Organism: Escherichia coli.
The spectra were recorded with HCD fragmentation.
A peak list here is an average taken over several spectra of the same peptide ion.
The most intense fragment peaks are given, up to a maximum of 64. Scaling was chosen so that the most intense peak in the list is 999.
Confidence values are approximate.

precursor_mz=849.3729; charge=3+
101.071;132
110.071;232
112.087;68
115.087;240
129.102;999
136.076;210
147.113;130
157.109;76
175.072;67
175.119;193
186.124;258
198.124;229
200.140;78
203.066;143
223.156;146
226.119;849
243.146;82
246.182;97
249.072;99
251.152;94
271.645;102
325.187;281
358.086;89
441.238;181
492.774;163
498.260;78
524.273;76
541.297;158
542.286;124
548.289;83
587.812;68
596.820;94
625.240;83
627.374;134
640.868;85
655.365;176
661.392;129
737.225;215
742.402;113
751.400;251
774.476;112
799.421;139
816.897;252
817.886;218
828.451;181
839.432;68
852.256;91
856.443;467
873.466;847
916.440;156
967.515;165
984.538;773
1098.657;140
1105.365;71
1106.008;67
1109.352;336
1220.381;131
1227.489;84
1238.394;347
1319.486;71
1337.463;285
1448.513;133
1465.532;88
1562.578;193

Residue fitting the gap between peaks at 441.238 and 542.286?
The spacing of 101.048 matches threonine (T), whose residue mass is 101.048.

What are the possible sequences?
RFHTLSGGKPQVEGAEDYTDSDD plus a sodium ion in place of a proton (+21.982 Da), site not determined, 99%

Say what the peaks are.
{"101.071": "imm(Q)", "110.071": "imm(H)", "112.087": "imm(R-NH3)", "136.076": "imm(Y)", "175.072": "int SD-CO", "186.124": "int GK", "198.124": "int PQ-CO", "203.066": "int SD", "226.119": "int PQ", "243.146": "int GGK", "249.072": "y_2", "271.645": "b_4²⁺", "325.187": "int PQV", "441.238": "b_3", "492.774": "b_9²⁺", "524.273": "b_4-H2O", "541.297": "b_10²⁺", "542.286": "b_4", "596.820": "b_11-NH3²⁺", "627.374": "a_5", "655.365": "b_5", "737.225": "y_6", "742.402": "b_6", "799.421": "b_7", "828.451": "a_8", "852.256": "y_7", "856.443": "b_8", "967.515": "b_9-NH3", "984.538": "b_9", "1106.008": "b_20²⁺", "1109.352": "y_10", "1220.381": "y_11-H2O", "1238.394": "y_11", "1337.463": "y_12", "1465.532": "y_13", "1562.578": "y_14"}

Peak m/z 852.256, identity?
The peak at m/z 852.256 is y_7: the last 7 residues (DYTDSDD), charge 1+.